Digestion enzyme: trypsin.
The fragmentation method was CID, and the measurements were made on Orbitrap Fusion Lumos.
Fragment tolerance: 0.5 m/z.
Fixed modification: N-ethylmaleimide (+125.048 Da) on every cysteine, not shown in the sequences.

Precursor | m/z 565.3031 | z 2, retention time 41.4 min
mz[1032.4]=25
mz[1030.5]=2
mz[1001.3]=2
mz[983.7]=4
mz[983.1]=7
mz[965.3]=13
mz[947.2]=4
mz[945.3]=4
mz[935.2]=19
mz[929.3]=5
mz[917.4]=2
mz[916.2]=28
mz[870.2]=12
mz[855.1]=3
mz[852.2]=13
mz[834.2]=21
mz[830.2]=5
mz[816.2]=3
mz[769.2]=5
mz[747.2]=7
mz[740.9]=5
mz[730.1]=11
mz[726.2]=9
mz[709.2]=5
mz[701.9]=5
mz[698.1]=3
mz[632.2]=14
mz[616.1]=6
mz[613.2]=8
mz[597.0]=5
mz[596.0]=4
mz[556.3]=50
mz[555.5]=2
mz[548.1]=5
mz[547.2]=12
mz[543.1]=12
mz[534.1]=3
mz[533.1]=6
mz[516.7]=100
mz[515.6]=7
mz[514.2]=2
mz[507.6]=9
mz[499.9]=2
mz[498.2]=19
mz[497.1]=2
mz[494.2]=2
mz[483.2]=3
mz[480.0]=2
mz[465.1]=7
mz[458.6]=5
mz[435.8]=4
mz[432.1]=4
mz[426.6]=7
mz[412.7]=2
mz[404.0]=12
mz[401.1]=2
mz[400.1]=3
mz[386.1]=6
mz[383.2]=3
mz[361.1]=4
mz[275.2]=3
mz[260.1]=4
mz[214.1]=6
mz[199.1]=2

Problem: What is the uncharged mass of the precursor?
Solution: Neutral mass = 2 × (m/z − 1.00728) = 1128.592 Da.

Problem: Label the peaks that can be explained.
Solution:
404.0,y3 +EQK
616.1,y5 +VI
730.1,y6 +N
916.2,y7 +W
515.6,y8^2+ +N
613.2,b5
726.2,b6 +I
596.0,b5-NH3
709.2,b6-NH3
965.3,b8-H2O
556.3,p-H2O^2+

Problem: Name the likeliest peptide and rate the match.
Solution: VNWNVIEQK
Probability: 99%

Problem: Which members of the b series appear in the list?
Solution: b5 and b6.

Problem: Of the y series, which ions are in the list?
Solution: y3, y5, y6, y7 and y8.

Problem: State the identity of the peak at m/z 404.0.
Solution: You are looking at y3 at m/z 404.0, which corresponds to the last 3 residues (EQK), charge 1+.